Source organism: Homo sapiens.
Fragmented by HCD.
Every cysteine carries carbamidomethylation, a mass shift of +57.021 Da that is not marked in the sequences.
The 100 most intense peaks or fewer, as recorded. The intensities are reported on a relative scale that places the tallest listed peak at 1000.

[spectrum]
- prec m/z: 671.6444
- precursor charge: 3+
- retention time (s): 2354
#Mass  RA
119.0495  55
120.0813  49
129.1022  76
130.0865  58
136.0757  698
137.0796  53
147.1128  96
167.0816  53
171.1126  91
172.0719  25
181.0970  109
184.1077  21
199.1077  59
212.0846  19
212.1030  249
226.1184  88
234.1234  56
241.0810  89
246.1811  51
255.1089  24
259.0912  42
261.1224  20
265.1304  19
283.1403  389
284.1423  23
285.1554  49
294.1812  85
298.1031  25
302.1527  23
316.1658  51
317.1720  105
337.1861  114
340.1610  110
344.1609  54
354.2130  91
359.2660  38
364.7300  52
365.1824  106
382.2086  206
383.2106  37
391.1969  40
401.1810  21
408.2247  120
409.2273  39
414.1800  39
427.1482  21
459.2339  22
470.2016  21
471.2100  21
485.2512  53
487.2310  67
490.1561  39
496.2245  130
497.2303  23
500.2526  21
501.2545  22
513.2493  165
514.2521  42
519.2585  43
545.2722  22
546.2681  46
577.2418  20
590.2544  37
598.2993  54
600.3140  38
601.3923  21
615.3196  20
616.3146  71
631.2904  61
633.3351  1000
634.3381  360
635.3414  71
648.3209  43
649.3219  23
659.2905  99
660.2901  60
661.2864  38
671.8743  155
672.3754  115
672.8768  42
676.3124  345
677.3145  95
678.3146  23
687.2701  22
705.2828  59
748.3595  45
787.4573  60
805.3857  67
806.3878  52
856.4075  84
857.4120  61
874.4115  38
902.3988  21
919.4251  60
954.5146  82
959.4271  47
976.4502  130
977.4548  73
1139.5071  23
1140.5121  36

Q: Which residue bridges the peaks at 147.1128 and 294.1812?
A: The step is 147.0684; phenylalanine (F) has residue mass 147.0684 and matches it.

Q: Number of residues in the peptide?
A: The peptide is 18 residues long.

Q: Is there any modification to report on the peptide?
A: Negative.

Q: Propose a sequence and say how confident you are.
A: PNAVMYPTYGNGDPQNFK
Posterior probability: 99%

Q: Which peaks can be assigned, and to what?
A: {"147.1128": "y1", "294.1812": "y2", "408.2247": "y3", "633.3351": "y5", "317.1720": "y5^2", "748.3595": "y6", "805.3857": "y7", "919.4251": "y8", "976.4502": "y9", "1139.5071": "y10", "212.1030": "b2", "283.1403": "b3", "382.2086": "b4", "513.2493": "b5", "676.3124": "b6", "874.4115": "b8", "129.1022": "y1-18", "130.0865": "y1-17", "391.1969": "y3-17", "519.2585": "y4-17", "616.3146": "y5-17", "902.3988": "y8-17", "959.4271": "y9-17", "265.1304": "b3-18", "365.1824": "b4-17", "496.2245": "b5-17", "659.2905": "b6-17", "856.4075": "b8-18", "184.1077": "a2", "354.2130": "a4", "485.2512": "a5", "648.3209": "a6", "171.1126": "internal-AV", "172.0719": "internal-GN", "181.0970": "internal-PT-18", "199.1077": "internal-PT", "226.1184": "internal-PQ", "261.1224": "internal-YP", "285.1554": "internal-NAV", "302.1527": "internal-AVM", "340.1610": "internal-PQN", "487.2310": "internal-PQNF", "590.2544": "internal-PTYGNG", "120.0813": "Imm-F", "136.0757": "Imm-Y", "137.0796": "Imm-Y isotope", "284.1423": "b3 isotope", "383.2106": "b4 isotope", "409.2273": "y3 isotope", "497.2303": "b5-17 isotope", "514.2521": "b5 isotope", "634.3381": "y5 isotope", "635.3414": "y5 2nd isotope", "649.3219": "a6 isotope", "660.2901": "b6-17 isotope", "677.3145": "b6 isotope", "678.3146": "b6 2nd isotope", "806.3878": "y7 isotope", "857.4120": "b8-18 isotope", "977.4548": "y9 isotope"}

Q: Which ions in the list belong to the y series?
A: y1, y2, y3, y5, y6, y7, y8, y9 and y10.

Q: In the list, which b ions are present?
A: b2, b3, b4, b5, b6 and b8.

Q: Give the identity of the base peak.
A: At m/z 633.3351 the ion is y5, which denotes the last 5 residues (PQNFK), charge 1+.